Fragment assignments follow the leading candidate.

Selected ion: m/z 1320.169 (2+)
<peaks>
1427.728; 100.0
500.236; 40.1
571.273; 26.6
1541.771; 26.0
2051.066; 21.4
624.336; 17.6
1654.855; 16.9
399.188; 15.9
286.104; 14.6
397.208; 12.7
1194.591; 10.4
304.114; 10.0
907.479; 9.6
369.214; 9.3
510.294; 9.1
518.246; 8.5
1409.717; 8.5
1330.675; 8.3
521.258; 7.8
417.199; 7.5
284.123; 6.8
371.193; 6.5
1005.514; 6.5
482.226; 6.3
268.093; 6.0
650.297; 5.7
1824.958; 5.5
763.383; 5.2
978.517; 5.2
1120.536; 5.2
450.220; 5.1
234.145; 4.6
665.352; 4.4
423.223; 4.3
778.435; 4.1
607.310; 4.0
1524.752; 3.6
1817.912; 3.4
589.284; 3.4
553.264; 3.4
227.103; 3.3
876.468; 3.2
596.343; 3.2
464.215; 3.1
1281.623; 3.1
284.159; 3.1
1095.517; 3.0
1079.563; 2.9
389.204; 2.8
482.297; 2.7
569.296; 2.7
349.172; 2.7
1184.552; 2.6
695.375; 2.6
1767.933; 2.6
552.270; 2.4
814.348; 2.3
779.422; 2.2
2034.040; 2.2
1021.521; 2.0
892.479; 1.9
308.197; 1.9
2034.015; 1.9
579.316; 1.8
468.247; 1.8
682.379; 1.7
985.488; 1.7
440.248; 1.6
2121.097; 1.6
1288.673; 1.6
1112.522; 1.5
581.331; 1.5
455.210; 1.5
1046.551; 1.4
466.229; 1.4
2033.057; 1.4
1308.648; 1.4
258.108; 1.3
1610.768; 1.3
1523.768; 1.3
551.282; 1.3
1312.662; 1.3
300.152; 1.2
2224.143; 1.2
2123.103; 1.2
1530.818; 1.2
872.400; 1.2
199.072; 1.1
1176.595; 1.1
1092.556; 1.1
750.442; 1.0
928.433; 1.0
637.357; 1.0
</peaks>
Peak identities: 234.15: y_2 | 349.17: y_3 | 450.22: y_4 | 521.26: y_5 | 650.30: y_6 | 763.38: y_7 | 876.47: y_8 | 1005.51: y_9 | 1120.54: y_10 | 1330.68: y_12 | 1427.73: y_13 | 1541.77: y_14 | 1654.86: y_15 | 1767.93: y_16 | 1824.96: y_17 | 2051.07: y_19 | 304.11: b_3 | 417.20: b_4 | 518.25: b_5 | 589.28: b_6 | 872.40: b_9 | 985.49: b_10 | 1312.66: y_12-H2O | 1409.72: y_13-H2O | 1523.77: y_14-H2O | 1524.75: y_14-NH3 | 2033.06: y_19-H2O | 2034.04: y_19-NH3 | 199.07: b_2-H2O | 286.10: b_3-H2O | 399.19: b_4-H2O | 500.24: b_5-H2O | 571.27: b_6-H2O | 1194.59: b_12-H2O | 389.20: a_4 | 227.10: internal PE | 284.12: internal PEG | 308.20: internal PPI | 397.21: internal PEGI | 423.22: internal PPID | 510.29: internal PEGII | 552.27: internal PPIDE | 624.34: internal PEGIIN | 665.35: internal PPIDEL
Call: [Acetyl]-SSSITAPEGIINPPIDELLEATDSK [99%]
PTMs: acetylation on the N-terminus | Chemical formula: C114H187N27O44 | Monoisotopic mass: 2638.3225 Da | Intensity explained: 78% | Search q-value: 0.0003 | Taxon: Streptomyces rimosus | Precursor neutral mass: 2638.323 Da

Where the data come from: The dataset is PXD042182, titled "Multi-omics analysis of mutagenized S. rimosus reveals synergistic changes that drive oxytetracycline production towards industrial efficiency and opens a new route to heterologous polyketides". The sample under study is from Streptomyces rimosus subsp. rimosus. Sample details: material: cells. For digestion, trypsin was used. The instrument in this experiment was Q Exactive HF. Fragment peaks have been charge-reduced to 1+ wherever their charge could be determined.